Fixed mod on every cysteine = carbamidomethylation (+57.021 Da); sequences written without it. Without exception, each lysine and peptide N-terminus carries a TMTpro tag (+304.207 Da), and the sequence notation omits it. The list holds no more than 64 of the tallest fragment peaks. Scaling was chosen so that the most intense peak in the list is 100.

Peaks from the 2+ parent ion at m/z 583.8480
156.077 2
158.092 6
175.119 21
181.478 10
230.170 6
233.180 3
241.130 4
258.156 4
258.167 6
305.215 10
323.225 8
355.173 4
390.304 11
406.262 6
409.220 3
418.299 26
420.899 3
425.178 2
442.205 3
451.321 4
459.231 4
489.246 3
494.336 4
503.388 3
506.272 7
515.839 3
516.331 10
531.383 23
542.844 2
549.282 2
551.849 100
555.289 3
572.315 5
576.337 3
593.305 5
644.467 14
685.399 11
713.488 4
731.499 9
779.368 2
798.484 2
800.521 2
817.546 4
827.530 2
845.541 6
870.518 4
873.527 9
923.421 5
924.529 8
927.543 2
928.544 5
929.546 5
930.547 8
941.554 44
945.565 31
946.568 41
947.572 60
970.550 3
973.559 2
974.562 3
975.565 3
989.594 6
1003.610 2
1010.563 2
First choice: IILSNM(+15.99)R
Assignment confidence: 98%
Molecular formula: C44[13C]7H92N12[15N]2O14S
Calculated monoisotopic mass: 1165.6814 Da
Intensity explained: 43%
Bond coverage: 6 of 6
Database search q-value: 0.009
Measured neutral mass: 1165.681 Da
Residues the ladder does not order: none
Assignments: 158.092 y1-NH3+, 175.119 y1+, 258.156 y2-CH4SO+, 305.215 tag ion, 390.304 a1+, 418.299 b1+, 459.231 y4-CH4SO+, 503.388 a2+, 531.383 b2+, 551.849 precursor-CH4SO++, 572.315 y5-CH4SO+, 644.467 b3+, 685.399 y6-CH4SO+, 713.488 b4-H2O+, 731.499 b4+, 817.546 a5+, 827.530 b5-H2O+, 845.541 b5+, 974.562 b6-H2O+

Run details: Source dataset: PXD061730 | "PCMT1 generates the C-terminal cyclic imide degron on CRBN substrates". The study covers Homo sapiens and Mus musculus. Sample conditions: run type: fraction series; material: hippocampus; tmt channels: wild type and Crbn knockout mice (4 each); fraction: 10. Digestion: trypsin. The instrument in this experiment was Orbitrap Eclipse; ions were fragmented by HCD.